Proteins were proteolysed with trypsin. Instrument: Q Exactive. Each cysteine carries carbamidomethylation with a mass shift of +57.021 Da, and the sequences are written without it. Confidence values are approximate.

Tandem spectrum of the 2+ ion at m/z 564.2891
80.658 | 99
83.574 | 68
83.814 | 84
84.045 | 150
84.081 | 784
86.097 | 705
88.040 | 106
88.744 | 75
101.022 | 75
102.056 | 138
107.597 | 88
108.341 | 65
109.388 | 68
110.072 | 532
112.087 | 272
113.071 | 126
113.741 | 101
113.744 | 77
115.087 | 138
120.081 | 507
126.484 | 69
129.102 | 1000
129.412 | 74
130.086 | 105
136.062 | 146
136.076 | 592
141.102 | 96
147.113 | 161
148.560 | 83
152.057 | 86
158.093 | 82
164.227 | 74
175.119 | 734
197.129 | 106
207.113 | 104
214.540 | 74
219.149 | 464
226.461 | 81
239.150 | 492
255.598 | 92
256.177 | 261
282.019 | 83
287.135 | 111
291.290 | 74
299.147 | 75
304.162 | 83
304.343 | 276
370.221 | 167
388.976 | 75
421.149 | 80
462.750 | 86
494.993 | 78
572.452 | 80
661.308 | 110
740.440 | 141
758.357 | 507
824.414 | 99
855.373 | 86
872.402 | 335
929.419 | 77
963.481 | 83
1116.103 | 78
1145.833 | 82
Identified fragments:
y1 175.119
y2 304.162
y5 661.308
y6 758.357
y7 872.402
b2 256.177
b3 370.221
b7 824.414
y1-NH3 158.093
y2-NH3 287.135
y7-NH3 855.373
b2-NH3 239.150
imm E-H2O 84.045
imm E 102.056
imm R-NH3 112.087
Peptide: VRNPWGNER - 99%
Mods: none
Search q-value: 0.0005
Precursor neutral mass: 1126.564 Da
Stretches of unproven order: V1-R2, W5-N7